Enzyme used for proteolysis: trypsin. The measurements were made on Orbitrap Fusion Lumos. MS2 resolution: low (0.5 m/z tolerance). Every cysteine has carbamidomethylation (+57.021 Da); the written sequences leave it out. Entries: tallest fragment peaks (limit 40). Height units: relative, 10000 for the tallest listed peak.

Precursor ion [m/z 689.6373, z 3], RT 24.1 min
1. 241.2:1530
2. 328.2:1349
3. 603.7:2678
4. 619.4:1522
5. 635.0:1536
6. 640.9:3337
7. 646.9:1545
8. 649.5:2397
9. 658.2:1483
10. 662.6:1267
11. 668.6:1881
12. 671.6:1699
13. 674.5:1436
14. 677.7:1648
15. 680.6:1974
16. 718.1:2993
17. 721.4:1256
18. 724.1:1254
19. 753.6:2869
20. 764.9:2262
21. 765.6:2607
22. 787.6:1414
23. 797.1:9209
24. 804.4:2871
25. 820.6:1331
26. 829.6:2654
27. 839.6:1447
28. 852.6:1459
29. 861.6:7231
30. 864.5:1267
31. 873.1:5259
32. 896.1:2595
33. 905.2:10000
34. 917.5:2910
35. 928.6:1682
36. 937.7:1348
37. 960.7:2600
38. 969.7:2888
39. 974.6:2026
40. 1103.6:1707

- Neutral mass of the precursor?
  The m/z less the proton mass (1.00728), all multiplied by 3, is 2065.890 Da.

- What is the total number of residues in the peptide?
  Length: 17 residues.

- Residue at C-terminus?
  Lysine (K)

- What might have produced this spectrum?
  (ac)-SESESASHEM(ox)REPYLEK
Match confidence: 0.99

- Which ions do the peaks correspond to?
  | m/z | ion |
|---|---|
| 649.5 | y5 |
| 674.5 | y10^2 |
| 718.1 | y11^2 |
| 753.6 | y12^2 |
| 797.1 | y13^2 |
| 861.6 | y14^2 |
| 905.2 | y15^2 |
| 969.7 | y16^2 |
| 646.9 | y16^3 |
| 917.5 | y7-NH3 |
| 852.6 | y14-H2O^2 |
| 328.2 | b3-H2O |
| 640.9 | b16^3 or y16-H2O^3 |
| 896.1 | y15-H2O^2 or b15^2 |
| 960.7 | b16^2 or y16-H2O^2 |

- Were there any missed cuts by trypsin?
  Yes, 1: after R11.